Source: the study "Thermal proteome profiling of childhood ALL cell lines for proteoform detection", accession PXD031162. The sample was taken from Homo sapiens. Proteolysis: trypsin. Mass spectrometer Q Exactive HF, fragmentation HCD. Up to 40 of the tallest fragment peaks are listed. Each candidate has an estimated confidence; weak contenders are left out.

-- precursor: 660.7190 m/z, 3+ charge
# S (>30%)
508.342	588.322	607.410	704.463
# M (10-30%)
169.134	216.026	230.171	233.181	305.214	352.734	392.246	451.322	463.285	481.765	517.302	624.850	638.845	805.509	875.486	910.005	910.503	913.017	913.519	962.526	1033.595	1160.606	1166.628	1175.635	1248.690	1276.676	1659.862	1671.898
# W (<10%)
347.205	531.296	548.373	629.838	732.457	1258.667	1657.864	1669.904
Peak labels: y1 = 451.32, y2 = 508.34, y3 = 607.41, y4 = 704.46, y4++ = 352.73, y5 = 805.51, b5 = 875.49, b6 = 962.53, b6++ = 481.77, b7++ = 531.30, b8 = 1175.64, b8++ = 588.32, b9 = 1276.68, b9++ = 638.85, b9-H2O = 1258.67, b9-H2O++ = 629.84, a9 = 1248.69, cleaved tag = 305.21
Peptide matches:
  [TMTpro]-RSPTESVNTPVGK[TMTpro] (almost certain)
Elemental formula: C73[13C]14H148N20[15N]4O27
Monoisotopic mass: 1979.1297 Da
Precursor mass error: +2.8 ppm
Share of listed intensity explained: 58%
Bond coverage: 8 of 12
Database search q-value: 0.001
Protein match: MAP kinase-activating death domain protein (MADD, Q8WXG6)
Residues: 1058-1070
Neutral mass: 1979.135 Da
Order not fixed by the main ion series: R1-E5